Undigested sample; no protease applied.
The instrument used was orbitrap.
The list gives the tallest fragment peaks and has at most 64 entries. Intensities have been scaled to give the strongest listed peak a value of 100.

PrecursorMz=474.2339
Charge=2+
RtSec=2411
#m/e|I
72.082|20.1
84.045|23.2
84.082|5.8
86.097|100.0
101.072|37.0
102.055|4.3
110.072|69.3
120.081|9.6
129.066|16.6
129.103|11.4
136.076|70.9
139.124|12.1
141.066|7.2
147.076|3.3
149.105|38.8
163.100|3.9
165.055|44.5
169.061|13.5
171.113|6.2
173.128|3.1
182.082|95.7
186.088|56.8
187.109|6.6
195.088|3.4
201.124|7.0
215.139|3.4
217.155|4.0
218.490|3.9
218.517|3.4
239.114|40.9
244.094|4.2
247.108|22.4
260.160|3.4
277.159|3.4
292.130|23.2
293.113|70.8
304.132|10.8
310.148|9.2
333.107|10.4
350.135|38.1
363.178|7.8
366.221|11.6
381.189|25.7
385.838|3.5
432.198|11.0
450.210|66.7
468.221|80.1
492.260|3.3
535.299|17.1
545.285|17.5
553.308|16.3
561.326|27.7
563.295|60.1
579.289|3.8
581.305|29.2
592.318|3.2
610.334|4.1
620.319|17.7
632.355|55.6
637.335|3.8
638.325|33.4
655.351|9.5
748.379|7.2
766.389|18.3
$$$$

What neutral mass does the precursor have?
The expression (m/z − 1.00728) × 2 evaluates to 946.453 Da.

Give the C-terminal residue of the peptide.
Tyrosine [Y].

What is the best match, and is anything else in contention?
HTAASIGQY, probability 0.99

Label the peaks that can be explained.
  182.082 y1
  239.114 b2
  310.148 b3
  381.189 b4
  468.221 b5
  581.305 b6
  638.325 b7
  766.389 b8
  292.130 y2-H2O
  293.113 y2-NH3
  350.135 y3-NH3
  363.178 b4-H2O
  450.210 b5-H2O
  563.295 b6-H2O
  620.319 b7-H2O
  748.379 b8-H2O
  553.308 a6
  610.334 a7
  171.113 int(IG)
  173.128 int(SI-CO)
  186.088 int(GQ)
  201.124 int(SI)
  84.045 imm(Q-NH3)
  86.097 imm(L/I)
  101.072 imm(Q)
  110.072 imm(H)
  136.076 imm(Y)